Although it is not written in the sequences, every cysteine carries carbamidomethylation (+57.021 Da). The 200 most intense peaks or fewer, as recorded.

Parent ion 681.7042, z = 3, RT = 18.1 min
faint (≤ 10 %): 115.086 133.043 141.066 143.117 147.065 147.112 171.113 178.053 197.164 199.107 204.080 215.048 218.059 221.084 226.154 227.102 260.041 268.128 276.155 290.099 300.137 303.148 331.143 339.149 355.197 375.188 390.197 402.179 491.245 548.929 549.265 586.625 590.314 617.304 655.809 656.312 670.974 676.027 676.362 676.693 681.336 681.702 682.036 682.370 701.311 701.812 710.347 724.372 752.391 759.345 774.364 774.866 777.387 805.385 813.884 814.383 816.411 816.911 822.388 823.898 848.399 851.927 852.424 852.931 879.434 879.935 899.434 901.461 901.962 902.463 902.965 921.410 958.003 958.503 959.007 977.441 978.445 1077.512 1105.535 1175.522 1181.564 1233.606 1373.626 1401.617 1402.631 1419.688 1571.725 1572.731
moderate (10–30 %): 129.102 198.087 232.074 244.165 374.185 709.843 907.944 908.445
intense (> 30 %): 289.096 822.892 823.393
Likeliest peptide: KIVAEQLGVKEEEVTNEK
Conf.: good, 90%
Modified residues: none
Monoisotopic mass: 2042.0895 Da
Precursor error: +0.6 ppm
Backbone bonds with an ion: 12 of 17
Neutral mass: 2042.091 Da
Order not shown by the fragments: E5-V9
Peaks accounted for:
  129.102 y1-H2O
  147.112 y1
  276.155 y2
  390.197 y3
  491.245 y4
  590.314 y5
  676.027 precursor-NH3^3+
  676.362 precursor-NH3^3+ M+1
  676.693 precursor-NH3^3+ M+2
  681.702 precursor^3+
  682.036 precursor^3+ M+1
  682.370 precursor^3+ M+2
  816.411 y14^2+
  816.911 y14^2+ M+1
  848.399 y7
  851.927 y15^2+
  852.424 y15^2+ M+1
  852.931 y15^2+ M+2
  901.461 y16^2+
  901.962 y16^2+ M+1
  902.463 y16^2+ M+2
  902.965 y16^2+ M+3
  958.003 y17^2+
  958.503 y17^2+ M+1
  959.007 y17^2+ M+2
  977.441 y8
  978.445 y8 M+1
  1105.535 y9
Looks chimeric with: ACGLPEGQGVRPGAYCEPK/3 at m/z 682.66, with b2 232.074, y2 244.165, b3 289.096, b4 402.179, y8 921.410, y9 1077.512, y11 1233.606

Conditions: Experimental condition: material: biological traces on historical clothing; extract: SDS-PAGE single band, trypsin digest. Digest: trypsin. MS/MS acquired on Orbitrap Astral.